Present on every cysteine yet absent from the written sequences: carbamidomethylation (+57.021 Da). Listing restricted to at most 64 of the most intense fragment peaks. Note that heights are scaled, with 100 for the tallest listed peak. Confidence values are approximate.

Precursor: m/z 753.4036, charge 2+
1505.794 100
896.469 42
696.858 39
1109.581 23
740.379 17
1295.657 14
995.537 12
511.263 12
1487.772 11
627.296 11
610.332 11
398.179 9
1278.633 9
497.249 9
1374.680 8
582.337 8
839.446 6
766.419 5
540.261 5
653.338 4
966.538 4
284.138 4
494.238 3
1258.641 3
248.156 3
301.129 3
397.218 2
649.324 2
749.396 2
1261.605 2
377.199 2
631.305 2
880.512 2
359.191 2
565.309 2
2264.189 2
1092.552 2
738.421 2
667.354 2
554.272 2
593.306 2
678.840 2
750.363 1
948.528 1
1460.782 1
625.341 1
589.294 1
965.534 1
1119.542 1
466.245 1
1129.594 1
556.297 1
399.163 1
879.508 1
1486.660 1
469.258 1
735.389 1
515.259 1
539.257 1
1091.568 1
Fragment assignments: 248.156 = y(2) +TK, 377.199 = y(3) +E, 540.261 = y(4) +Y, 627.296 = y(5) +S, 740.379 = y(6) +L, 839.446 = y(7) +V, 896.469 = y(8) +G, 995.537 = y(9) +V, 1109.581 = y(10) +N, 1295.657 = y(11) +W, 696.858 = y(12)²⁺ +P, 397.218 = b(3) +LPW, 511.263 = b(4) +N, 610.332 = b(5) +V, 667.354 = b(6) +G, 766.419 = b(7) +V, 879.508 = b(8) +L, 966.538 = b(9) +S, 1129.594 = b(10) +Y, 1258.641 = b(11) +E, 359.191 = y(3)-H2O, 1091.568 = y(10)-H2O, 1092.552 = y(10)-NH3, 1278.633 = y(11)-NH3, 494.238 = b(4)-NH3, 593.306 = b(5)-NH3, 749.396 = b(7)-NH3, 948.528 = b(9)-H2O, 582.337 = a(5), 738.421 = a(7), 1505.794 = precursor, 284.138 = internal-PW, 301.129 = internal-WN, 398.179 = internal-PWN, 497.249 = internal-PWNV, 554.272 = internal-PWNVG, 653.338 = internal-PWNVGV
Call: LPWNVGVLSYETK
Certainty: secure, 99%
Mods: none
Calculated monoisotopic mass: 1504.7926 Da
Precursor mass error: +0.0 ppm
Explained intensity: 88%
Bonds covered: 11 of 12
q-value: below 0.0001
Residues the ladder does not order: T12-K13

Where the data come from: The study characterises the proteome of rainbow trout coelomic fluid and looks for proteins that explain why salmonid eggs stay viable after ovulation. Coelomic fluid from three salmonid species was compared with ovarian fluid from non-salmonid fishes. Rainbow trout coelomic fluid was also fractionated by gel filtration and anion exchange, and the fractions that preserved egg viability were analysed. Proteins were subjected to digestion with trypsin. The spectra were recorded on timsTOF Pro.